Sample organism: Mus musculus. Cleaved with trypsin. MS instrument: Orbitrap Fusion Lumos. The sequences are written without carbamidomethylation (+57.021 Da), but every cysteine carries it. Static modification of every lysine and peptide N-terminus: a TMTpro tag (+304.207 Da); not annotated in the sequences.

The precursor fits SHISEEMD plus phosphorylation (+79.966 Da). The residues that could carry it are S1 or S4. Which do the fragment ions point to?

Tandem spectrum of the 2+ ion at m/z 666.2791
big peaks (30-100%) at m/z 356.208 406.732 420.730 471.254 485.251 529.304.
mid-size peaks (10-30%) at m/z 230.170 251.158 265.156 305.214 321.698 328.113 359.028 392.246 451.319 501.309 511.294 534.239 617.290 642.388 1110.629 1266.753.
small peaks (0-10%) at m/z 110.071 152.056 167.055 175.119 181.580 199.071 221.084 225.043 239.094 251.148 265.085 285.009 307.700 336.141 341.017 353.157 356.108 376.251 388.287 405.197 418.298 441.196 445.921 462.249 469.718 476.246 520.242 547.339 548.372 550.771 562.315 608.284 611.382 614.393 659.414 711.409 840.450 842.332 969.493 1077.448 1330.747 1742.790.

The site turns out to be S4: SHIS(ph)EEMD. Putting the modification on S4 matches b1 at 392.246, b2 at 529.304 and b3 at 642.388; putting it on S1 does not.

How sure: 0.99
Ion assignments: 110.07 is immonium H, 251.15 is int HI, 265.09 is y2, 305.21 is cleaved tag, 356.21 is b4-H3PO4++, 392.25 is b1, 405.20 is b4++, 420.73 is b5-H3PO4++, 469.72 is b5++, 485.25 is b6-H3PO4++, 501.31 is a2, 511.29 is b2-H2O, 529.30 is b2, 534.24 is b6++, 550.77 is b7-H3PO4++, 614.39 is a3, 617.29 is precursor-H3PO4++, 642.39 is b3, 711.41 is b4-H3PO4, 840.45 is b5-H3PO4, 842.33 is y7-H3PO4, 969.49 is b6-H3PO4